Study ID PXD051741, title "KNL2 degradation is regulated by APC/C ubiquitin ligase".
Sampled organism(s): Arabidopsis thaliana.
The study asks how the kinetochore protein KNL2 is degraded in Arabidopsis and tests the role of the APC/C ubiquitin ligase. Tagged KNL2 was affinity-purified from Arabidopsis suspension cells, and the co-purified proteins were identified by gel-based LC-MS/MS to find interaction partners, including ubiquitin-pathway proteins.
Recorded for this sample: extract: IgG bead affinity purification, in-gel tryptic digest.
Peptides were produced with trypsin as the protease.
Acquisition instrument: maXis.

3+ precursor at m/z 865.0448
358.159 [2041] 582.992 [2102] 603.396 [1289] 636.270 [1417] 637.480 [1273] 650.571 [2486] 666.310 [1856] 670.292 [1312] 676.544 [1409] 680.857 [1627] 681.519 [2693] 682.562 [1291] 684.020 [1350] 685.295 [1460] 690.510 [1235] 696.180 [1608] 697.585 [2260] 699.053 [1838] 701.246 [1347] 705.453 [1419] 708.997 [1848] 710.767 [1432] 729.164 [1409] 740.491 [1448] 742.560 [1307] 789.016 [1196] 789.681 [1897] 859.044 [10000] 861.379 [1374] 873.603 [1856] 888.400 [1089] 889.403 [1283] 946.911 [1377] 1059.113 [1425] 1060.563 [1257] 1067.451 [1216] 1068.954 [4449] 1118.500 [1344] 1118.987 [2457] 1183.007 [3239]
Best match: EVEVEDDPTETKKDDQDDQTEK 60%; or another sequence or form 40%
Ions assigned:
859.044 → precursor-H2O^3+
1068.954 → y18^2+
1183.007 → y20^2+
358.159 → b3
666.310 → y11-H2O^2+
946.911 → y16^2+
889.403 → y15^2+